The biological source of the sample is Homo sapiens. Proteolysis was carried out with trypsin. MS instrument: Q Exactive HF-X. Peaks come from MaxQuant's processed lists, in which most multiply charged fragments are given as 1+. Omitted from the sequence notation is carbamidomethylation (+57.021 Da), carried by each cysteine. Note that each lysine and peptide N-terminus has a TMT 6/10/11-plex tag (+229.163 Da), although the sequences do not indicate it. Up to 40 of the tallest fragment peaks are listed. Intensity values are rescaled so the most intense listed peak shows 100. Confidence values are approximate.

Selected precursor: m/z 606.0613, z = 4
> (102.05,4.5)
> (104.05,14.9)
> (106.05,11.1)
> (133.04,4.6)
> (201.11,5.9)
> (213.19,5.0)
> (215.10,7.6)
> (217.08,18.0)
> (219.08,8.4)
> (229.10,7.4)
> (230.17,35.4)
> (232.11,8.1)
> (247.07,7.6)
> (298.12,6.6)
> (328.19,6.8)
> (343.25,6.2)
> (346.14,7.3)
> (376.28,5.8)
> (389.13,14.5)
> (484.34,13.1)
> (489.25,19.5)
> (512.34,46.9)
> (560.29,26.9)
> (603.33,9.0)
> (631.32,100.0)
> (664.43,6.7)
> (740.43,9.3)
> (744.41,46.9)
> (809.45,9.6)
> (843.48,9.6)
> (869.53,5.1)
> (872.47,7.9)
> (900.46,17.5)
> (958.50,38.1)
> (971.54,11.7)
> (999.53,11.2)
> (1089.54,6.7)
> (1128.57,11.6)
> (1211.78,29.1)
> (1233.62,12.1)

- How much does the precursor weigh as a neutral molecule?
  Subtract 1.00728 from the m/z and multiply the result by 4: 2420.216 Da.

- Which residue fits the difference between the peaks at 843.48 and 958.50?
  The step is 115.02; aspartate (D) has residue mass 115.03 and matches it.

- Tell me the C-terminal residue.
  S, that is, serine.

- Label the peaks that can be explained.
  106.05,y1
1233.62,y9
489.25,b3
560.29,b4
631.32,b5
744.41,b6
843.48,b7
958.50,b8
1089.54,b9
217.08,y2-H2O
603.33,a5
201.11,internal-PM-CO
215.10,internal-VD
219.08,internal-DM-CO
229.10,internal-PM
247.07,internal-DM
328.19,internal-IVD
346.14,internal-VDM
389.13,internal-PMC
512.34,internal-PGK
740.43,internal-PGKPM
900.46,internal-PGKPMC
102.05,imm E
104.05,imm M
133.04,imm C(cam)
230.17,cleaved tag

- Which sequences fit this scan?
  - SGDAAIVDMVPGKPMCVES | confident

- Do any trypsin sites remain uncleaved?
  Missed cleavages: none.

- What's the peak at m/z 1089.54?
  m/z 1089.54: b9, the first 9 residues (SGDAAIVDM), charge 1+.

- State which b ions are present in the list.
  b3, b4, b5, b6, b7, b8 and b9.